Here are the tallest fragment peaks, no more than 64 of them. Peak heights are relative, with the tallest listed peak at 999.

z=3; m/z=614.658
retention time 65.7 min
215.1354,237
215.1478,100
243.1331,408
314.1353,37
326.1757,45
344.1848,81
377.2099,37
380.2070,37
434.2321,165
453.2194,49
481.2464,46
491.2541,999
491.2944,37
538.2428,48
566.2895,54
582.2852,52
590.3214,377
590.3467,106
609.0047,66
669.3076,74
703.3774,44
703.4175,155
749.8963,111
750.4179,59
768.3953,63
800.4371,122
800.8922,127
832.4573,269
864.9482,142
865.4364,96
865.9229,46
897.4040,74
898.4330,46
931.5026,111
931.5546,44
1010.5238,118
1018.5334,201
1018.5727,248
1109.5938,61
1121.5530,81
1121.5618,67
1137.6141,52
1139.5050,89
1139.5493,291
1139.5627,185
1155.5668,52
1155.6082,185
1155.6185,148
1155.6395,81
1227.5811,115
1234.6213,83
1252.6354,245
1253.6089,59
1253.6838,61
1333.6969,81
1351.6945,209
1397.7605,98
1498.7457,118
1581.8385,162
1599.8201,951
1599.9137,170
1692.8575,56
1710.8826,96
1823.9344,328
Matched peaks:
215.14,a2
243.13,b2
326.18,b3-18
344.18,b3
377.21,y3
434.23,y4
491.25,y5
590.32,y6
703.42,y7
749.90,y14^2+
832.46,y8
864.95,y16^2+
931.50,y9
1010.52,b9
1018.53,y10
1121.55,b10-18
1137.61,y11-18
1139.56,b10
1155.61,y11
1234.62,b11-18
1252.64,b11
1333.70,b12-18
1351.69,b12
1397.76,y13
1581.84,y15-18
1599.82,y15
1710.88,y16-18
Peptide candidates:
- LETTEIHSVELVGGTTR, probability 99%
PTMs: none; Formula: C78H132N22O29; Calculated monoisotopic mass: 1840.9531 Da; Intensity explained: 64%; Backbone bonds with an ion: 13 of 16; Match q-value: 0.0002; Protein: Heat shock 70 kDa protein 4 (D915_008102, A0A4E0R492); Organism: Fasciola hepatica; Residues whose order the peaks leave open: E5-I6, T15-R17

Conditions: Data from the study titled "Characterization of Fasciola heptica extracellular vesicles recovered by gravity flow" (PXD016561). The origin of the sample is Fasciola hepatica. The study characterises the protein cargo of extracellular vesicles released in vitro by adult Fasciola hepatica and isolated by a gravity flow dialysis method, comparing it with vesicles from differential centrifugation, and tests their immunomodulatory effects on murine dendritic cells. The deposited data are a shotgun proteomics identification of the gravity-flow vesicles. The sample: material: extracellular vesicles from excretory-secretory products; time: adult stage, 5 h culture; extract: gravity flow dialysis isolation. Proteins were cut into peptides with trypsin.